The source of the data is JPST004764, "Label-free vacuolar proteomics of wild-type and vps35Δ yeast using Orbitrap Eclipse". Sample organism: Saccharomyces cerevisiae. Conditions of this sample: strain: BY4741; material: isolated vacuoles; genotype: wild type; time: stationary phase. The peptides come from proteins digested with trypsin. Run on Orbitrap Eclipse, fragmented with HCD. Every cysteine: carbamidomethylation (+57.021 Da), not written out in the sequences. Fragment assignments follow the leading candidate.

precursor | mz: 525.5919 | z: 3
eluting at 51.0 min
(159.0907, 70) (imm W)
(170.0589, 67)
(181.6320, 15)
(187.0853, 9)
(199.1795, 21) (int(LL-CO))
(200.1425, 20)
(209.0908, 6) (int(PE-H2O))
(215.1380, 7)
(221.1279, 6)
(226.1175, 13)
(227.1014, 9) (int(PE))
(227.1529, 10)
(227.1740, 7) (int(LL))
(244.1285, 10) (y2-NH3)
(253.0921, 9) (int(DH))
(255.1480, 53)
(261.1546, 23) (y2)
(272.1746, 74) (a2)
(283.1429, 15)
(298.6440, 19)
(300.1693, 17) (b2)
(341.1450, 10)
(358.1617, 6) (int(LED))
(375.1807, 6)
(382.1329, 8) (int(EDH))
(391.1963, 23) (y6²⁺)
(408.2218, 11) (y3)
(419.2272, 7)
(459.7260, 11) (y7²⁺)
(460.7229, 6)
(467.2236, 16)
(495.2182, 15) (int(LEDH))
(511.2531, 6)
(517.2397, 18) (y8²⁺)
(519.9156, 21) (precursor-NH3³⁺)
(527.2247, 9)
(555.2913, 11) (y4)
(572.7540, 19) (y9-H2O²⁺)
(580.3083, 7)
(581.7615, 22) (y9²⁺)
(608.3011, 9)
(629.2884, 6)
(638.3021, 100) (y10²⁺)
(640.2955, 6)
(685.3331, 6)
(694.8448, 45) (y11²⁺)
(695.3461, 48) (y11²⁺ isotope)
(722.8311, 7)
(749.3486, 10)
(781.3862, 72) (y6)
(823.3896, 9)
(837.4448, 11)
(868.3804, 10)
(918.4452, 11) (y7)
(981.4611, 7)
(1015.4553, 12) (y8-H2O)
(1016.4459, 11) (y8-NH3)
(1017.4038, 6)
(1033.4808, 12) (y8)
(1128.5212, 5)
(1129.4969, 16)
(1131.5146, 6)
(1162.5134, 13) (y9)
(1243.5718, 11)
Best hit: WLLEDHPEFFNK 99%
Molecular formula: C76H103N17O20
Mass error: -1.7 ppm
Explained intensity: 63%
Backbone bonds with an ion: 9 of 11
Protein: Alpha-mannosidase (AMS1, P22855)
Location: 343-354
Protein's organism: Saccharomyces cerevisiae
Observed mass: 1573.754 Da